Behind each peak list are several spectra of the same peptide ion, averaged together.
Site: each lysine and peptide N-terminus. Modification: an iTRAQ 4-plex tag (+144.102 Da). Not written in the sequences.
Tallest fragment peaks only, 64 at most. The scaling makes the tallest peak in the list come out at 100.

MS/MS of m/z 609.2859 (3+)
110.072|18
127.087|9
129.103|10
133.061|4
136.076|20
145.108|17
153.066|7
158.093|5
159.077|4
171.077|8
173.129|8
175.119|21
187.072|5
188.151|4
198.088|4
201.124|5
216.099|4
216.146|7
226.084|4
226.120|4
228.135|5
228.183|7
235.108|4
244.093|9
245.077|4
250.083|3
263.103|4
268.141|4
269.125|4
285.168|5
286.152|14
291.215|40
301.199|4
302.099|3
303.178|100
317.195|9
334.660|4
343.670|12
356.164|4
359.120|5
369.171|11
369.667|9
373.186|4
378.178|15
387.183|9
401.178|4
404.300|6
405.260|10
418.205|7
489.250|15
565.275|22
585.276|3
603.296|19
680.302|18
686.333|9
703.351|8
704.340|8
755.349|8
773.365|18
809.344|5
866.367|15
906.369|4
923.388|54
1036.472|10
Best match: ATNGNTSLGGEDFDQR, probability 99%
PTMs: only the fixed ones
Theoretical neutral mass: 1824.8360 Da
Bond coverage: 12 of 15
Fragment annotation: y2 at 303.18, y8 at 923.39, y4 at 565.28, y1 at 175.12, y5 at 680.30, cleaved tag at 145.11, y7 at 866.37, y2-NH3 at 286.15, y9 at 1036.47, b2 at 317.20, internal DQ at 244.09, internal SL-CO at 173.13, b6 at 703.35, y3 at 418.21, b1 at 216.15, internal GE at 187.07, y1-NH3 at 158.09, y6 at 809.34, internal GGED at 359.12, y2-H2O at 285.17, internal SL at 201.12, internal LGG at 228.14, internal TN at 216.10, internal DF-CO at 235.11, internal TN-H2O at 198.09, a1 at 188.15, internal ED at 245.08, internal GE-CO at 159.08, y3-NH3 at 401.18, internal DF at 263.10, y8-NH3 at 906.37, b5-NH3 at 585.28, internal GED at 302.10

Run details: The sample derives from Plasmodium falciparum. Which fragmentation method? HCD.